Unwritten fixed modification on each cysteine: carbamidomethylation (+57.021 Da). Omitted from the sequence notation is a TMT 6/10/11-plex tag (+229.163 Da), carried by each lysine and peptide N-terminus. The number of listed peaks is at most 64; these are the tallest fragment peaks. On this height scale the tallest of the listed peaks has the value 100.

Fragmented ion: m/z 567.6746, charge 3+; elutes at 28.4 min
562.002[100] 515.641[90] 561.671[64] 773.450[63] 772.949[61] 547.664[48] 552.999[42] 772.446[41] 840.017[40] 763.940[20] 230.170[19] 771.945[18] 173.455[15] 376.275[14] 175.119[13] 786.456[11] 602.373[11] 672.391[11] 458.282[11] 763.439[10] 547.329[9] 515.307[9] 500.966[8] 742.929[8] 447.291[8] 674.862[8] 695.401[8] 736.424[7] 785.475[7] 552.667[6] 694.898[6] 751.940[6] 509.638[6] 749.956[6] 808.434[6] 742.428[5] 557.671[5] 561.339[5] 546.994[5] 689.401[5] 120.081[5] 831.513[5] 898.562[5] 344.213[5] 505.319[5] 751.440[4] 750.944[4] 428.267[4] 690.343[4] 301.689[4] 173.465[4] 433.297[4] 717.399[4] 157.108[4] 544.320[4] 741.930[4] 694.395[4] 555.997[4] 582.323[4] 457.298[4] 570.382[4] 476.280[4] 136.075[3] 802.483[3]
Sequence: no reliable match
Measured neutral mass: 1700.002 Da

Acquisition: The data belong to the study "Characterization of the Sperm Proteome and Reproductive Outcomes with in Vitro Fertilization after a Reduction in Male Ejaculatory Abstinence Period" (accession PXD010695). Sampled organism(s): Homo sapiens. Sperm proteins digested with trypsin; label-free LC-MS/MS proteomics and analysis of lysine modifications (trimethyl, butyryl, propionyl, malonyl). The sample: material: sperm from semen; clinical group: normal. Cleavage enzyme: trypsin. Peptides were fragmented with HCD and the spectra were recorded on Orbitrap Fusion.